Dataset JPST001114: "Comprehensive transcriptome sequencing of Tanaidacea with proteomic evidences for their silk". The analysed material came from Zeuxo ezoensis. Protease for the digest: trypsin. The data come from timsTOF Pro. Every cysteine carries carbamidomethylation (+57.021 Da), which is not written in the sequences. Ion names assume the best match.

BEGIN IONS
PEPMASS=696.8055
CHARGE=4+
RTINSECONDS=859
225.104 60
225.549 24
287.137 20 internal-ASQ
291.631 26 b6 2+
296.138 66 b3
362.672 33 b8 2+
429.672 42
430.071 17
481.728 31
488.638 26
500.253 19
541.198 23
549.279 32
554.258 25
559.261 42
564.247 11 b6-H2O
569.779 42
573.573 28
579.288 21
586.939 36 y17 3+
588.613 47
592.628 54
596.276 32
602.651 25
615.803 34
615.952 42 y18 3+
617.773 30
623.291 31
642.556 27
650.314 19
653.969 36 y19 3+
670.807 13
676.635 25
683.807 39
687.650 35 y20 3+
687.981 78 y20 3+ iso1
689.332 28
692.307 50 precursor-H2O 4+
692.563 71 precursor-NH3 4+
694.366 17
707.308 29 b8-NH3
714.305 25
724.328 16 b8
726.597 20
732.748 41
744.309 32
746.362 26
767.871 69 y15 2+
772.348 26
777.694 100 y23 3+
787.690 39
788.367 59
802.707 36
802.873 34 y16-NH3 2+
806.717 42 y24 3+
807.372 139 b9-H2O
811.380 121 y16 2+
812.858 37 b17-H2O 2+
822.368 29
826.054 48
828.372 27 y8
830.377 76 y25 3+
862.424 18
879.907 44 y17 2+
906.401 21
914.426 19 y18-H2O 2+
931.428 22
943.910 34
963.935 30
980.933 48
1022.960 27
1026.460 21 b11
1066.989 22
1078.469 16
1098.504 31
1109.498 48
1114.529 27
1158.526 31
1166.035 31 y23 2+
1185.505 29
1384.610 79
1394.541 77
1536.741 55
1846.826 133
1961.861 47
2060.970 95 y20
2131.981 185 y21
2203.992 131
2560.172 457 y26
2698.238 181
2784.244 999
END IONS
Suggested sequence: SHAASQAATNSHSASFSRASSTSGAYSR
Probability correct: 90%
Molecular formula: C112H174N40O44 | Calculated monoisotopic mass: 2783.2608 Da | Cleavages seen: 13 of 27